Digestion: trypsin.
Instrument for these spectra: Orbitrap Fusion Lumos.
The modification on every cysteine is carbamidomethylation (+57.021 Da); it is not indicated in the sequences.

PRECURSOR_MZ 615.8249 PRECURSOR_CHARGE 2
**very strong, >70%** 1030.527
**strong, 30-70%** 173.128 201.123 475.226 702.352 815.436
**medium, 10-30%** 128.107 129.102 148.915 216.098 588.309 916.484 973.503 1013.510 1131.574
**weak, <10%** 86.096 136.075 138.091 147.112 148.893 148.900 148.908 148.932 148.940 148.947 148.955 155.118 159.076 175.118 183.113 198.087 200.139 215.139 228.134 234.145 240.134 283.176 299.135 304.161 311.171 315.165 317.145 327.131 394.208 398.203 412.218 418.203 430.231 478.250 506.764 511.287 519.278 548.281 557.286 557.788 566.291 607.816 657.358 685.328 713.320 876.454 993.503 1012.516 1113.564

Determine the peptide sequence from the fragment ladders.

The uncharged mass of the precursor at m/z 615.8249 (2+) is 1229.635 Da.

In the y series, reading runs from the C-terminus and begins at water plus a proton (19.018):
y1 175.118: +156.100 = R
y2 304.161: +129.043 = E
y3 418.203: +114.042 = N
y4 475.226: +57.023 = G
y5 588.309: +113.083 = L/I
y6 702.352: +114.043 = N
y7 815.436: +113.084 = L/I
y8 916.484: +101.048 = T
y9 973.503: +57.019 = G
y10 1030.527: +57.024 = G
y11 1131.574: +101.047 = T
Remaining mass between the last y ion and MH+: 99.07 = V

b ladder, starting at 1.007 for a proton, read from the N-terminus:
b2 201.123: +200.116 = a mass that would fit L/I + S, or T + V
b(n) 315.165: +114.042 = a mass that would fit N, or G + G

The sequence assigned to this spectrum is VTGGTLNIGNER, and its computed mass is 1229.636 Da. Note that the steps do not separate L from I.

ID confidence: very strong, 99%
Marked peaks: 1030.53 (y10); 702.35 (y6); 475.23 (y4); 173.13 (a2); 815.44 (y7); 201.12 (b2); 588.31 (y5); 1131.57 (y11); 973.50 (y9); 216.10 (internal TGG); 916.48 (y8); 175.12 (y1); 240.13 (b3-18); 1012.52 (y10-18); 86.10 (imm L/I); 511.29 (b6-18); 557.29 (y11-18(2+)); 398.20 (b5-18); 159.08 (internal TG); 315.17 (b4); 228.13 (internal LN); 317.15 (internal TGGT); 1113.56 (y11-18); 418.20 (y3); 183.11 (b2-18); 198.09 (internal TGG-18); 685.33 (y6-17); 478.25 (y9-18(2+)); 215.14 (internal TL); 200.14 (internal LN-28); 566.29 (y11(2+)); 506.76 (y10-18(2+)); 304.16 (y2)